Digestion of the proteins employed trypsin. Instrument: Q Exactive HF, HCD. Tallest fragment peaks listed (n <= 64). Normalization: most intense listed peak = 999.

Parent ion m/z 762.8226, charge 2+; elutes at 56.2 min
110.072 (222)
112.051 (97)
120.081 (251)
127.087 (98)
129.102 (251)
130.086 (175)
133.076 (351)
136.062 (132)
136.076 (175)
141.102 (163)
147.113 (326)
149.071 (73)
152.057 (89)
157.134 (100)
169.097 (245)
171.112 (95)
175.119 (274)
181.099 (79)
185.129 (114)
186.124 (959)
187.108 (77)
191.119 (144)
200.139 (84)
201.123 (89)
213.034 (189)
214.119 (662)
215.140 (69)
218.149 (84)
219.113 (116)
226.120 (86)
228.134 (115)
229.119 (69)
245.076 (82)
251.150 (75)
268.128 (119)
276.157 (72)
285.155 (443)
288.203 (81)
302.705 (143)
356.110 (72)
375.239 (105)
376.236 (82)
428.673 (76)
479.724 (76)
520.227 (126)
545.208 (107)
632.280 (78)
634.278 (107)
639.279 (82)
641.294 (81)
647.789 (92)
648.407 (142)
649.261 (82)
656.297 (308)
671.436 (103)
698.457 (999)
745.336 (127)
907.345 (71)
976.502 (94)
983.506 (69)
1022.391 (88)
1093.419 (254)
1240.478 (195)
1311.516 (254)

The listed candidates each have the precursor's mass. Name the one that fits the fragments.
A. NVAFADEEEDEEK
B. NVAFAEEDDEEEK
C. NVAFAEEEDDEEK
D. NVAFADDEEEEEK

The answer is A, NVAFADEEEDEEK.

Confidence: almost certain, 99%
Matched peaks:
147.113	y1
276.157	y2
520.227	y4
649.261	y5
907.345	y7
1022.391	y8
1093.419	y9
1240.478	y10
1311.516	y11
214.119	b2
285.155	b3
129.102	y1-H2O
130.086	y1-NH3
268.128	b3-NH3
186.124	a2
120.081	imm F